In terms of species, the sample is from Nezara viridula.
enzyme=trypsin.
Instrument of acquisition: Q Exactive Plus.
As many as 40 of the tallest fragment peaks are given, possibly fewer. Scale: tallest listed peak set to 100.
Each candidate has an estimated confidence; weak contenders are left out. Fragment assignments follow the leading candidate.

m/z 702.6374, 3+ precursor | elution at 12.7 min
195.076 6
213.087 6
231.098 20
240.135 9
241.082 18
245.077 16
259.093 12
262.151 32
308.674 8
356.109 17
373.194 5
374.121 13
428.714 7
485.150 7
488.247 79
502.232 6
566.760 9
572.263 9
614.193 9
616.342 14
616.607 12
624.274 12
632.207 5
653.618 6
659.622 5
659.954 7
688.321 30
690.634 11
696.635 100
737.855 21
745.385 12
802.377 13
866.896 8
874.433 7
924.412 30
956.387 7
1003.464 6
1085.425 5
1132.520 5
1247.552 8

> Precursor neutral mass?
2104.890 Da, where the mass equals 3 times (m/z − 1.00728).

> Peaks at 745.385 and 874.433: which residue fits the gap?
For a gap of 129.048, the match is glutamate (E), with residue mass 129.043.

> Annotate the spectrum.
y2 = 262.151, y4 = 488.247, y5 = 616.342, y5++ = 308.674, y6 = 745.385, y6++ = 373.194, y7 = 874.433, y8 = 1003.464, y9 = 1132.520, y9++ = 566.760, y10++ = 624.274, y11++ = 688.321, y12++ = 737.855, y13++ = 802.377, y14++ = 866.896, y15++ = 924.412, y15+++ = 616.607, y16+++ = 659.622, b2 = 259.093, b3 = 374.121, b5 = 632.207, y7-H2O++ = 428.714, b2-H2O = 241.082, b3-H2O = 356.109, b4-H2O = 485.150, b5-H2O = 614.193, b8-H2O = 956.387, b9-H2O = 1085.425, a2 = 231.098, precursor-H2O+++ = 696.635, internal-ED = 245.077, y16+++ 13C = 659.954

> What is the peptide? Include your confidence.
EEDEEVKDEEEEKPESR (high, 99%)